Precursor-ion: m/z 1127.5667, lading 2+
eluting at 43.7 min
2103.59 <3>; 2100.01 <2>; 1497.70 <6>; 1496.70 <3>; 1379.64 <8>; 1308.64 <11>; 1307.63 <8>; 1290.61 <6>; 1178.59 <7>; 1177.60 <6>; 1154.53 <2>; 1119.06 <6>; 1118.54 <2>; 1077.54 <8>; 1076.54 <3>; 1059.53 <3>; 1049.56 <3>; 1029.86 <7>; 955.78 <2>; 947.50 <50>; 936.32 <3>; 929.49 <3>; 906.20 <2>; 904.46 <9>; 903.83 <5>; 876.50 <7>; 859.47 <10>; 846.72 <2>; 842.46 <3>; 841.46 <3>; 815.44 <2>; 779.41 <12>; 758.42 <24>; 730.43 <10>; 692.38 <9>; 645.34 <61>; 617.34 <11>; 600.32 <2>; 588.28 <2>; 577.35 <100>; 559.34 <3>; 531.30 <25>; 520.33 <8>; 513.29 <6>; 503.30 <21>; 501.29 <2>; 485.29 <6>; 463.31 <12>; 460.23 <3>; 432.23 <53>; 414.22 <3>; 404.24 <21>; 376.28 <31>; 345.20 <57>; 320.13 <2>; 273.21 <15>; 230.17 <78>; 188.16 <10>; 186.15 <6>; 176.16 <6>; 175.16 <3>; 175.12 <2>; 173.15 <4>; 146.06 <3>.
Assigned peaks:
| m/z | ion |
|---|---|
| 376.28 | y1 |
| 463.31 | y2 |
| 520.33 | y3 |
| 577.35 | y4 |
| 692.38 | y5 |
| 779.41 | y6 |
| 947.50 | y8 |
| 1076.54 | y9 |
| 1177.60 | y10 |
| 1496.70 | y12 |
| 345.20 | b1 |
| 432.23 | b2 |
| 531.30 | b3 |
| 645.34 | b4 |
| 758.42 | b5 |
| 859.47 | b6 |
| 1077.54 | b7 |
| 1178.59 | b8 |
| 1307.63 | b9 |
| 559.34 | y4-H2O |
| 929.49 | y8-H2O |
| 414.22 | b2-H2O |
| 513.29 | b3-H2O |
| 841.46 | b6-H2O |
| 1059.53 | b7-H2O |
| 1290.61 | b9-NH3 |
| 404.24 | a2 |
| 503.30 | a3 |
| 617.34 | a4 |
| 730.43 | a5 |
| 1119.06 | precursor-NH3 2+ |
| 320.13 | internal TW[+31.9898] |
| 230.17 | intact tag |
| 842.46 | b6-H2O 13C |
| 1308.64 | b9 13C |
Proposed peptides:
1. [+229.1629]-DSVNLTW[+31.9898]TEPASDGGSK[+229.1629]: 90%
PTMs: a TMT 6/10/11-plex tag on the N-terminus, dioxidation on W7 and a TMT 6/10/11-plex tag on K17
Formula: C90[13C]8H154N22[15N]2O36
Precursor error: +1.0 ppm
Backbone bonds with an ion: 15 of 16
From protein: Titin (Ttn, A2ASS6)
Residues: 32925-32941

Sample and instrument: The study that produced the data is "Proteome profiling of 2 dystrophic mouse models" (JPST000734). The origin of the sample is Mus musculus. The sample: strain: C57BL/6 background; material: tibialis anterior muscle; health: mixed: healthy and Duchenne muscular dystrophy models; time: 80 weeks of age; multiplexed genotypes: wild type, mdx, mdx52 (3 mice each); fraction: IEF fraction 09. Digested with trypsin. Instrument: Q Exactive; fragmentation: HCD.